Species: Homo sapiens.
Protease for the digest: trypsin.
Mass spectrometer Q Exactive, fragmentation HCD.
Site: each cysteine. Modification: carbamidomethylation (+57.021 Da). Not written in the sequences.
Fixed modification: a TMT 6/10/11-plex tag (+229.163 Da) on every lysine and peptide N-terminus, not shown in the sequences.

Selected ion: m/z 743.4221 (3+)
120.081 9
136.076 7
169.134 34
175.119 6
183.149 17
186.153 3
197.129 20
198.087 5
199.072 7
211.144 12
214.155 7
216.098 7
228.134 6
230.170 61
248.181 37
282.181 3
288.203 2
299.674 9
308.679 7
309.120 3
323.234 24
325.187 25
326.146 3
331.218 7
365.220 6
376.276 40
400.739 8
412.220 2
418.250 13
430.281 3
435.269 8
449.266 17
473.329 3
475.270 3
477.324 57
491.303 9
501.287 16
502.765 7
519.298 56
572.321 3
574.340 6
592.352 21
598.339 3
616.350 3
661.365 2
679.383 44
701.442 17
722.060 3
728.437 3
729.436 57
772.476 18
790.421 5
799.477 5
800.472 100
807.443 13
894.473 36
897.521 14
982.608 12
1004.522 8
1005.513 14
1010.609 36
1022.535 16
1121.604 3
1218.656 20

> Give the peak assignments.
169.134  int PV-CO
183.149  int PL-CO
197.129  int PV
198.087  int QS-H2O
211.144  int PL
216.098  int QS
228.134  int VQ
230.170  cleaved tag
282.181  int PLA
325.187  int PVQ
331.218  b1
376.276  y1
412.220  int PVQS
418.250  b2
477.324  y2
491.303  a3
501.287  b3-H2O
502.765  y7-H2O 2+
519.298  b3
574.340  y3-H2O
592.352  y3
598.339  b4-H2O
616.350  b4
679.383  y4
701.442  a5
729.436  b5
772.476  a6
790.421  y5-NH3
800.472  b6
807.443  y5
894.473  y6
897.521  b7
982.608  a8
1004.522  y7-H2O
1005.513  y7-NH3
1010.609  b8
1022.535  y7
1121.604  y8
1218.656  y9

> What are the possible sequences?
TSTPLAPLPVQSQSDTK
Conf.: secure, 99%